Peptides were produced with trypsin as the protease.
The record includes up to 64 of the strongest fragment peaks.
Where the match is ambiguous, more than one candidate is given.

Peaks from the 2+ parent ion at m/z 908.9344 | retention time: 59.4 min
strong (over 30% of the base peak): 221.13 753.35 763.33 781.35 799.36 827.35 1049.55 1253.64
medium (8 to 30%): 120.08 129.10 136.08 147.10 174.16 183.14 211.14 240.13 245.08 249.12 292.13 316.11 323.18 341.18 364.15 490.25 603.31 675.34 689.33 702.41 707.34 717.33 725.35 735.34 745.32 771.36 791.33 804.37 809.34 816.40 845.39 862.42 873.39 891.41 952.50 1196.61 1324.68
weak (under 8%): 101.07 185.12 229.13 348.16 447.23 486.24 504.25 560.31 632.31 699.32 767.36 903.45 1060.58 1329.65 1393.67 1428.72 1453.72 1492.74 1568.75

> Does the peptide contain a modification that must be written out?
No, nothing to report.

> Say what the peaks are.
1049.55 y9; 221.13 a2; 1253.64 y11; 1324.68 y12; 364.15 b3; 120.08 imm(F); 1196.61 y10; 129.10 y1-H2O; 136.08 imm(Y); 249.12 b2; 675.34 internal PSYVLD; 316.11 internal DEA; 702.41 y6; 490.25 y4; 952.50 y8; 1568.75 y14; 447.23 internal PSYV; 348.16 internal PSY; 560.31 internal PSYVL; 1453.72 y13

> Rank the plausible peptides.
- TFDEAGFPSYVLDEVK, probability 99%

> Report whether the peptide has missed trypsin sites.
Missed sites: 0.

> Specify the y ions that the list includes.
y4, y6, y8, y9, y10, y11, y12, y13 and y14.

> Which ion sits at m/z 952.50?
m/z 952.50 is identified as y8, representing the last 8 residues (SYVLDEVK), charge 1+.

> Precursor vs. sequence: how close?
Since the calculated m/z is 908.9356, the error works out to -1.3 ppm.